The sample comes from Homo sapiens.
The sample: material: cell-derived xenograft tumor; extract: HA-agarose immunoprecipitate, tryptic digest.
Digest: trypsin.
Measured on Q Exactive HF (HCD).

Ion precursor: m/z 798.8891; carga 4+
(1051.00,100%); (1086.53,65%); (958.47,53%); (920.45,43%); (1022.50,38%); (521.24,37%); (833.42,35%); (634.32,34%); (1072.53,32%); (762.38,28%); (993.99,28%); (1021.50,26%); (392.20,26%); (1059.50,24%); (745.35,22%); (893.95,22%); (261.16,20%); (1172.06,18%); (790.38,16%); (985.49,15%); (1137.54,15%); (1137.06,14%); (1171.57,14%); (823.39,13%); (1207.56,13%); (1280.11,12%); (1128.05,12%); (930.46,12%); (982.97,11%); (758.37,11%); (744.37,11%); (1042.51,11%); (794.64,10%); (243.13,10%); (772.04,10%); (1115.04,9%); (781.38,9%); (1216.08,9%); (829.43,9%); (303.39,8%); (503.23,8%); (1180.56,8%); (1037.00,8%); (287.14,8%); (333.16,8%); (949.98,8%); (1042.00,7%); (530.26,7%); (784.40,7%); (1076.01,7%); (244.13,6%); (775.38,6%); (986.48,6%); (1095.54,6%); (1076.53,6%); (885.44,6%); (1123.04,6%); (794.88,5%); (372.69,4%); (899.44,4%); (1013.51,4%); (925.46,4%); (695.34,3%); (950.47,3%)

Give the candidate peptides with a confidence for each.
SDLSRELEEISERLEEAGGATSAQIEMNK
Reliability: 0.99

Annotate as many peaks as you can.
243.13 = internal-EL, 244.13 = y2-NH3, 261.16 = y2, 287.14 = internal-SAQ, 372.69 = y6-H2O²⁺, 392.20 = y3, 503.23 = y4-H2O, 521.24 = y4, 530.26 = b9²⁺, 634.32 = y5, 744.37 = y6-H2O, 745.35 = y6-NH3, 758.37 = b21³⁺, 762.38 = y6, 794.64 = precursor-NH3⁴⁺, 829.43 = b14²⁺, 833.42 = y7, 885.44 = b15-NH3²⁺, 893.95 = b15²⁺, 920.45 = y8, 930.46 = b8, 958.47 = b16²⁺, 993.99 = b17²⁺, 1021.50 = y9, 1022.50 = b18²⁺, 1042.00 = b19-H2O²⁺, 1051.00 = b19²⁺, 1059.50 = b9, 1086.53 = b20²⁺, 1123.04 = y21-H2O²⁺, 1128.05 = b21-H2O²⁺, 1137.06 = b21²⁺, 1172.06 = b22-NH3²⁺, 1180.56 = b22²⁺, 1207.56 = b23-NH3²⁺, 1216.08 = b23²⁺, 1280.11 = b24²⁺

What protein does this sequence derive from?
Myosin-2 (MYH2, Q9UKX2), residues 1143 to 1171; it is shared, with other genes numbering 2.

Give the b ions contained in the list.
b8, b9, b14, b15, b16, b17, b18, b19, b20, b21, b22, b23 and b24.

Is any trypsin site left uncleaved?
The enzyme failed to cut after R5 and R13, giving a count of 2.

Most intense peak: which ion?
The identity of the m/z 1051.00 peak is b19²⁺: the first 19 residues (SDLSRELEEISERLEEAGG), charge 2+.